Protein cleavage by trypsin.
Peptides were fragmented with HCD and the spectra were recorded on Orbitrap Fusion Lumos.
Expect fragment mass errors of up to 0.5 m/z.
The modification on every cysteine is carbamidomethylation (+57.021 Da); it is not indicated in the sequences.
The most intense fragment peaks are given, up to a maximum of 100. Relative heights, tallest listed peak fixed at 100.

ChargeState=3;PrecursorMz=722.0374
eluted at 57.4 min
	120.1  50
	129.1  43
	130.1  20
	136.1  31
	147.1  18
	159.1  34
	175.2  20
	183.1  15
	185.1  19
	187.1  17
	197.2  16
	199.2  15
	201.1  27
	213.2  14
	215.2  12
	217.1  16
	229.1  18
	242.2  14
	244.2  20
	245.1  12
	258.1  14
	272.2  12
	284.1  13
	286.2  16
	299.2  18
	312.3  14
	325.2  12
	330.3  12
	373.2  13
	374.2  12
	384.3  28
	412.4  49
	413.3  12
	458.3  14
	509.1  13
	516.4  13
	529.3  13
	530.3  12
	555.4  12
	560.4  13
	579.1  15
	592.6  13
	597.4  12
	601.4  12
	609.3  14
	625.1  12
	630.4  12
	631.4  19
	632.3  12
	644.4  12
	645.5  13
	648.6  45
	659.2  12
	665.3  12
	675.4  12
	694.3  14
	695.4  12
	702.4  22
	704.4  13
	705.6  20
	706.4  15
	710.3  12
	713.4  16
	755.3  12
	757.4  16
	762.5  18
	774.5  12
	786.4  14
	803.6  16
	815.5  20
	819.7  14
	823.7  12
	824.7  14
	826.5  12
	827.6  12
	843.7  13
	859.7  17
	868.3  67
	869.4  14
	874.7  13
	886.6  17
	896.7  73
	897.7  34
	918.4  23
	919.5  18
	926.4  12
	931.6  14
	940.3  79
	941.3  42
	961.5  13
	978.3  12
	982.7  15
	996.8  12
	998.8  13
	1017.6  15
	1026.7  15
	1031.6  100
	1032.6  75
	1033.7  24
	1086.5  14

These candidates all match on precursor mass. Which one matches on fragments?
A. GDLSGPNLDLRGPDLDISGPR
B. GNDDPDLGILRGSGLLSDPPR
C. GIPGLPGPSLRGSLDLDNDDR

Choice A (GDLSGPNLDLRGPDLDISGPR). In terms of matched b and y ions, the counts are 22 for A, 10 for B and 8 for C.

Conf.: near certain
Fragment annotation: 175.2 = y1; 258.1 = a3; 272.2 = y2; 286.2 = b3; 373.2 = b4; 529.3 = y5; 644.4 = y6; 648.6 = y12++; 704.4 = b14++; 757.4 = y7; 762.5 = y14++; 819.7 = y15++; 868.3 = y16++; 896.7 = y17++; 918.4 = b18++; 940.3 = y18++; 996.8 = y19++; 1026.7 = y10